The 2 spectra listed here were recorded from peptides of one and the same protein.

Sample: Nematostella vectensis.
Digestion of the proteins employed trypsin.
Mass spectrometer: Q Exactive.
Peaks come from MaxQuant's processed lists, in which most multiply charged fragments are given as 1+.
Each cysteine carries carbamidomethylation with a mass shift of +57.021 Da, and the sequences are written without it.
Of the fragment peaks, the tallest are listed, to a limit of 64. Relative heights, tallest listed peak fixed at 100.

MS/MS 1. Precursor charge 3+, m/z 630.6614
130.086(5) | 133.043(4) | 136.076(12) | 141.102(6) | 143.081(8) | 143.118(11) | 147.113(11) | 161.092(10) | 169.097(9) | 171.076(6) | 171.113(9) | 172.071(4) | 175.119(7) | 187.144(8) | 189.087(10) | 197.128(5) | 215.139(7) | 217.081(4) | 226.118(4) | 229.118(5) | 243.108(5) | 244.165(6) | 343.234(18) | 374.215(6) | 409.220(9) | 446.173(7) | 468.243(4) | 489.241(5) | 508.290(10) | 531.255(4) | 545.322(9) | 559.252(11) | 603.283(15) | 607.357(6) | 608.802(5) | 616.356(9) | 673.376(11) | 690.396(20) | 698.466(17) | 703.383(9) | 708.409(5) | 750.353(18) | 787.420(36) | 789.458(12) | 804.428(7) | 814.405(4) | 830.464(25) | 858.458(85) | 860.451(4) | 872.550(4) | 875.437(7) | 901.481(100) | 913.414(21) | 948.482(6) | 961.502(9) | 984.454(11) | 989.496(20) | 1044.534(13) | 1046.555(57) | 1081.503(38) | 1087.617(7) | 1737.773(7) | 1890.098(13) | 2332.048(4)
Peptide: RFLGAAGNAMPTSCIPVK
Estimated confidence: confident
Other possibilities: none close
Ions assigned:
901.481 y8
858.458 b9
787.420 b8
830.464 a9
989.496 b10
343.234 y3
559.252 internal PTSCI
147.113 y1
673.376 b7
545.322 b5
616.356 b6
961.502 a10
703.383 y6
446.173 internal PTSC
804.428 y7
130.086 y1-17
243.108 internal AGN
133.043 C(cam) immonium

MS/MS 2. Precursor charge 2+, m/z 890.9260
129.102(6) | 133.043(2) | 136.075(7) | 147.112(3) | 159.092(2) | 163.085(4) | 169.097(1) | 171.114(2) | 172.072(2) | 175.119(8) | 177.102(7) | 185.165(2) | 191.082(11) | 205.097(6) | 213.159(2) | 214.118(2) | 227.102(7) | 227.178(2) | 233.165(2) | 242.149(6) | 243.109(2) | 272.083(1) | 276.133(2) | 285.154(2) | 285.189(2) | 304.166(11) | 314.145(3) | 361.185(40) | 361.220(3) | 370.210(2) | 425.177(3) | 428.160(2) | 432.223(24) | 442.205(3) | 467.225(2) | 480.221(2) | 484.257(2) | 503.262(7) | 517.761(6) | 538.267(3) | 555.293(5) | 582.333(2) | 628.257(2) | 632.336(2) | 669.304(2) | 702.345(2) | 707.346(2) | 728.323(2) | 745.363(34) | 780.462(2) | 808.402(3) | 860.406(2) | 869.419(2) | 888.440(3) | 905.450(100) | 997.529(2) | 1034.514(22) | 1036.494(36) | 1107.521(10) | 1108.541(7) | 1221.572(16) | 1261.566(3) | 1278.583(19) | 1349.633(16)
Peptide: [Carbamyl]-FLGAAGNAMPTSCVSVR
Estimated confidence: probable
Other possibilities: none close
Ions assigned:
905.450 y8
361.185 b3
1036.494 y9
745.363 b8
432.223 b4
1278.583 y12
1221.572 y11
1349.633 y13
191.082 b1
304.166 b2
1107.521 y10
175.119 y1
503.262 b5
242.149 internal LGA
163.085 a1
361.220 y3
314.145 internal AAGN
1261.566 y12-17
808.402 y7
707.346 y6
243.109 internal AGN
171.114 internal LG
172.072 internal GN
133.043 C(cam) immonium

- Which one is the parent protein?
  UMOD/GP2/OIT3-like D8C domain-containing protein (NEMVEDRAFT_v1g239786, A7RPI5).

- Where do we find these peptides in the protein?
  RFLGAAGNAMPTSCIPVK (209-226), FLGAAGNAMPTSCVSVR (474-490).

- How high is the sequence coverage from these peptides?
  5% coverage, from 35 of 691 residues.